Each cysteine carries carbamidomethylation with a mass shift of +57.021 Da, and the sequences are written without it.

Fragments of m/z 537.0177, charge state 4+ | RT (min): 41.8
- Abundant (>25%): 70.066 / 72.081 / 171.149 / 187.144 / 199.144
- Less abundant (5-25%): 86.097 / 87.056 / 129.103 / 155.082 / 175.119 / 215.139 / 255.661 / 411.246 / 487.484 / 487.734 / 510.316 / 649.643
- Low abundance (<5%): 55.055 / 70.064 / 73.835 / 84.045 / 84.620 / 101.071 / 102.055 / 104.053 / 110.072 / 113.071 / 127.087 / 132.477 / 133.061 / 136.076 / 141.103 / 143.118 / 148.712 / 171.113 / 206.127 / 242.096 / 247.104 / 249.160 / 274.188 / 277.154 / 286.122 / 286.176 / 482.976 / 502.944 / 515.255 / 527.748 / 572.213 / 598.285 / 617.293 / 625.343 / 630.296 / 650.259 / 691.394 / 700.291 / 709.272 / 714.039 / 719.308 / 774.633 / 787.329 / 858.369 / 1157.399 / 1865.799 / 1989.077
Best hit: VVPGMGNDHLKENEDVHVR
Estimated probability: 0.90
Monoisotopic mass: 2144.0433 Da
Precursor error: -0.7 ppm
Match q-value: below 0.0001
Taxon: Cryptococcus neoformans
Neutral mass: 2144.042 Da
Stretches of unproven order: M5-E14
Explained peaks: 70.07 immonium P; 72.08 immonium V; 84.05 immonium E-H2O; 86.10 immonium L/I; 87.06 immonium N; 102.06 immonium E; 104.05 immonium M; 110.07 immonium H; 127.09 PG-CO internal; 155.08 PG internal; 171.15 a2; 175.12 y1; 199.14 b2; 206.13 y3++; 255.66 y4++; 274.19 y2; 286.12 PGM internal; 411.25 y3; 487.48 y17++++; 487.73 y17++++ isotope; 510.32 y4; 572.21 PGMGND internal; 598.29 y15+++; 617.29 y16+++; 625.34 y5; 649.64 y17+++

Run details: The sample analysed here came from Cryptococcus neoformans VNI. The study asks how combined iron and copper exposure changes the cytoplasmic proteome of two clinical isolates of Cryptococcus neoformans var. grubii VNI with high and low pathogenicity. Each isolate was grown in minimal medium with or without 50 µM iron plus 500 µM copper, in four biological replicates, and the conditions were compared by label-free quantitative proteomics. Cells were broken by bead beating in lysis buffer and the cytoplasmic extract was cleaned on a concentrator gel. Proteins were reduced, alkylated and digested in-gel with trypsin. Label-free nanoLC-MS/MS was run on an EASY-nLC1000 with a Q Exactive HF. Recorded for this sample: strain: clinical isolate 2807 (VNI); material: cytoplasmic protein extract of yeast cells; medium: minimal medium. The protein sample was treated with trypsin for digestion. The mass spectrometer used for acquisition was Q Exactive HF.